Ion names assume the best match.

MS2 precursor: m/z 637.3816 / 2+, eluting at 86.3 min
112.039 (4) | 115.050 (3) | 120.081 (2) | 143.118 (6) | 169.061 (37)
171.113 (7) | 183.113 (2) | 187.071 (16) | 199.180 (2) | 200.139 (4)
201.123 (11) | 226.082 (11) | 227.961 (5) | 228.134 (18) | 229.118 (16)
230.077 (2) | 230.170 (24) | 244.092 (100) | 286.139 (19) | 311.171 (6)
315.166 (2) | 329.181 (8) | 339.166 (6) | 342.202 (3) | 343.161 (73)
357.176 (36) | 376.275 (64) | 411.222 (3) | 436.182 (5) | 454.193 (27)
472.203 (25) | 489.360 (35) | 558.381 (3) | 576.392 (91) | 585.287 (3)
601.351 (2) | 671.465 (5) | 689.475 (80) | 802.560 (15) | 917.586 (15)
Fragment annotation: 376.275 -> y1 +K[TMT6plex]; 489.360 -> y2 +L; 576.392 -> y3 +S; 689.475 -> y4 +L; 802.560 -> y5 +I; 917.586 -> y6 +D; 187.071 -> b2 +[Acetyl]-SG; 244.092 -> b3 +G; 357.176 -> b4 +L; 472.203 -> b5 +D; 585.287 -> b6 +I; 558.381 -> y3-H2O; 671.465 -> y4-H2O; 169.061 -> b2-H2O; 226.082 -> b3-H2O; 339.166 -> b4-H2O; 454.193 -> b5-H2O; 329.181 -> a4; 115.050 -> GG internal; 143.118 -> GL-CO internal; 171.113 -> GL internal; 183.113 -> LS-H2O internal; 201.123 -> LS internal; 228.134 -> GGL internal; 229.118 -> LD internal; 286.139 -> GLD internal; 342.202 -> LDI internal; 343.161 -> GGLD internal; 230.170 -> intact tag
Potential peptides:
* [Acetyl]-SGGLDILSLK[TMT6plex] | 0.99
Elemental formula: C54[13C]4H101N12[15N]O18
Calculated monoisotopic mass: 1272.7492 Da
Intensity explained: 95%
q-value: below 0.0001
Measured neutral mass: 1272.749 Da

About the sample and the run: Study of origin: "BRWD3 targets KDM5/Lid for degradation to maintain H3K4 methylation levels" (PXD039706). Organism(s): Drosophila melanogaster. 18-24 h embryos lysed in NP40 buffer; anti-HA magnetic bead IP; methanol/chloroform precipitation, trypsin digestion, TMT10plex labelling, pooled; MudPIT (C18/SCX) nanoLC-MS/MS with data-dependent HCD on Orbitrap. Sample conditions: material: embryos; time: 18-24 h after egg laying; extract: anti-HA immunoprecipitation; mixed conditions: BRWD3-HA IP and Oregon-R control IP, 3 replicates each. Enzymatic digestion was performed using trypsin. Fragmentation was carried out by HCD, with Orbitrap Fusion as the instrument.